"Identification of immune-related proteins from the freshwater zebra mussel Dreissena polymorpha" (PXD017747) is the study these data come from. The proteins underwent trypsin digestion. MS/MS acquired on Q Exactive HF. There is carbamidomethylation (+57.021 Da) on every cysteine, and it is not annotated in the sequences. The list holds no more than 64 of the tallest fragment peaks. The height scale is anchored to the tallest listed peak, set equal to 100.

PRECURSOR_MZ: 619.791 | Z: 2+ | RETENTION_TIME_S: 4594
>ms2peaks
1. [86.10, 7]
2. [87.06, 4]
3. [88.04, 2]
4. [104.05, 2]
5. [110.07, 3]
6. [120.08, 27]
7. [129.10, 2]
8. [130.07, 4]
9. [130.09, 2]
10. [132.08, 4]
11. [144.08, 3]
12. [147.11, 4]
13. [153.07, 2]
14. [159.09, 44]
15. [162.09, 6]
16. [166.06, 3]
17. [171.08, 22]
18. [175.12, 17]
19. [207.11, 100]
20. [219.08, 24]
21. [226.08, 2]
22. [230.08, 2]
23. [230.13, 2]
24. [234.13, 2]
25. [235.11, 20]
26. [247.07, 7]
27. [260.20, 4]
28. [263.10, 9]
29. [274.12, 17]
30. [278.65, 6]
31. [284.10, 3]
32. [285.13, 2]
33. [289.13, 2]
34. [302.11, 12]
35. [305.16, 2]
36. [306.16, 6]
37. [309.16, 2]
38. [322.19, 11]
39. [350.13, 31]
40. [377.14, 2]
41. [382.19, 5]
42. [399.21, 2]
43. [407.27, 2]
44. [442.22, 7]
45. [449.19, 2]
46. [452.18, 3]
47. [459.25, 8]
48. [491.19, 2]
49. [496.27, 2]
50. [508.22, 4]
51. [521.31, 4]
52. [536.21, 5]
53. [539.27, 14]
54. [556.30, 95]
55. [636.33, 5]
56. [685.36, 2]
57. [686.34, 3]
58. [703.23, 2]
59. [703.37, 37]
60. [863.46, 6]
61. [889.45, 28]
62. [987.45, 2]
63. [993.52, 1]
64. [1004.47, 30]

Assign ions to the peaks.
| m/z | ion |
|---|---|
| 88.04 | immonium D |
| 110.07 | immonium H |
| 120.08 | immonium F |
| 159.09 | immonium W |
| 175.12 | y1 |
| 207.11 | a2 |
| 235.11 | b2 |
| 263.10 | int(FD) |
| 274.12 | int(DW-CO) |
| 278.65 | y4^2 |
| 285.13 | int(HF) |
| 302.11 | int(DW) |
| 305.16 | y2-NH3 |
| 322.19 | y2 |
| 350.13 | b3 |
| 382.19 | int(FPH) |
| 442.22 | y3-NH3 |
| 449.19 | int(FDW) |
| 459.25 | y3 |
| 508.22 | a4 |
| 536.21 | b4 |
| 539.27 | y4-NH3 |
| 556.30 | y4 |
| 686.34 | y5-NH3 |
| 703.37 | y5 |
| 889.45 | y6 |
| 987.45 | y7-NH3 |
| 1004.47 | y7 |

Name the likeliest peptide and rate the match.
SFDWFPHFR 99%

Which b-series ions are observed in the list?
b2, b3 and b4.

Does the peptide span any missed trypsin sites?
No missed sites.

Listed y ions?
y1, y2, y3, y4, y5, y6 and y7.